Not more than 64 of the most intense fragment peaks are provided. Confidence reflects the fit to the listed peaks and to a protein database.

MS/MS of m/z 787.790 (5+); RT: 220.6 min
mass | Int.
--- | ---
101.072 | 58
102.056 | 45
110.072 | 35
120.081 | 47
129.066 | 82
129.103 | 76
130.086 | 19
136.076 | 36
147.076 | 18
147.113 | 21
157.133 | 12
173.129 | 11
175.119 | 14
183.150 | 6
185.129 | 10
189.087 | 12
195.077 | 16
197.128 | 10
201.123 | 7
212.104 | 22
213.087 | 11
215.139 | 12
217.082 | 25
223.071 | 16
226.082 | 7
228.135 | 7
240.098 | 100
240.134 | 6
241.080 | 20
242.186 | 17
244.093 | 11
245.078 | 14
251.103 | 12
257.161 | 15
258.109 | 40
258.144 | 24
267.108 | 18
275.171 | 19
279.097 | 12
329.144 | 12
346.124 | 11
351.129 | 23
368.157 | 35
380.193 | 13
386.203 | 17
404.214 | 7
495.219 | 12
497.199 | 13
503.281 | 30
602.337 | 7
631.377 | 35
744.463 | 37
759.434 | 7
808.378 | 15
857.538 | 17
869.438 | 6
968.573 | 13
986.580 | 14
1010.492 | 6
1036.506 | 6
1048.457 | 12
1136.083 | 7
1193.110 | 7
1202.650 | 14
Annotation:
  101.072 Imm-Q
  102.056 a1
  110.072 Imm-H
  129.103 y1-H2O
  130.086 y1-NH3
  147.113 y1
  157.133 int(AI-CO)
  185.129 int(AI)
  189.087 int(SE-CO)
  217.082 int(SE)
  228.135 int(LN)
  240.098 b2-H2O
  241.080 b2-NH3
  242.186 int(LK)
  244.093 int(Q[Deamidated]N)
  245.078 int(DE)
  257.161 y2-H2O
  258.109 b2
  258.144 y2-NH3
  267.108 int(EH)
  275.171 y2
  329.144 int(QEA)
  346.124 int(SEE)
  368.157 b3-H2O
  380.193 int(IEH)
  386.203 y3-H2O
  404.214 y3
  495.219 int(EHID)
  497.199 b4-H2O
  503.281 y4
  631.377 y5
  744.463 y6
  857.538 y7
  968.573 y8-H2O
  986.580 y8
  1036.506 y26 3+
  1136.083 y19 2+
  1193.110 y20 2+
  1202.650 y10
Possible peptides:
  EQQEAIEHIDEVQ[Deamidated]NEIDRLNEQASEEILKVEQK | outside chance, 35%
  EQQEAIEHIDEVQNEIDRLNEQASEEILKVEQK isolated at M+1 | outside chance, 25%
  EQQEAIEHIDEVQN[Deamidated]EIDRLNEQASEEILKVEQK | outside chance, 15%
  EQQEAIEHIDEVQNEIDRLN[Deamidated]EQASEEILKVEQK | outside chance, 5%
From protein: Protein SET (SET, Q01105)
Location: 40-72

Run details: The material is from Homo sapiens. The sample: material: peripheral blood mononuclear cells; treatment: untreated control; extract: cytoplasmic proteins; method: LC-MS/MS, Q Exactive. Cleavage enzyme: trypsin. The method of fragmentation was HCD.